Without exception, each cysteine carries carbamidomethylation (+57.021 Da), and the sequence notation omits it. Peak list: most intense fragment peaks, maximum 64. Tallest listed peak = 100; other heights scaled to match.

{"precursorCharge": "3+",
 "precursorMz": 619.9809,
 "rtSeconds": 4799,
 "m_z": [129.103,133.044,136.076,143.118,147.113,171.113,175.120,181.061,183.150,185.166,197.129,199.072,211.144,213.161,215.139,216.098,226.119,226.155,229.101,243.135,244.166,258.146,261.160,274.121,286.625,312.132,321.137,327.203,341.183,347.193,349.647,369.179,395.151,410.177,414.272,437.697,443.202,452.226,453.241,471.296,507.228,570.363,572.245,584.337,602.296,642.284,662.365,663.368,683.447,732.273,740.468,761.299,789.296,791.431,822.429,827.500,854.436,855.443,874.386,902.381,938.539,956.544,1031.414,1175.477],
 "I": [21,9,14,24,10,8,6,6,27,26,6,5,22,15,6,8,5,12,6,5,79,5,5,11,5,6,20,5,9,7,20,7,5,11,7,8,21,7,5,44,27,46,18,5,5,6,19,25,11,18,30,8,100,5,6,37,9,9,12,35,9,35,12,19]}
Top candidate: RGNDECGIESGIVGGLPK, probability 0.99
Modifications: only the fixed ones
Share of listed intensity explained: 72%
Bonds covered: 13 of 17
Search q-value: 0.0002
Species: Nematostella vectensis
Neutral mass: 1856.921 Da
Peak assignments: 147.11 y1; 244.17 y2; 414.27 y4; 471.30 y5; 570.36 y6; 683.45 y7; 740.47 y8; 827.50 y9; 956.54 y10; 443.20 b4; 572.25 b5; 286.63 b5++; 732.27 b6; 789.30 b7; 395.15 b7++; 902.38 b8; 1031.41 b9; 1175.48 b11; 129.10 y1-H2O; 226.16 y2-H2O; 938.54 y10-H2O; 761.30 a7; 874.39 a8; 143.12 internal GI-CO; 171.11 internal GI; 183.15 internal LP-CO; 185.17 internal IV-CO; 211.14 internal LP; 213.16 internal IV; 215.14 internal IE-CO; 243.14 internal IE; 258.15 internal SGI; 327.20 internal GIVG; 133.04 imm(C(cam))

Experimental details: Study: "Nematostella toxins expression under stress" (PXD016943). The sample comes from Nematostella vectensis. Cleaved with trypsin. Spectra were recorded on Q Exactive using HCD fragmentation.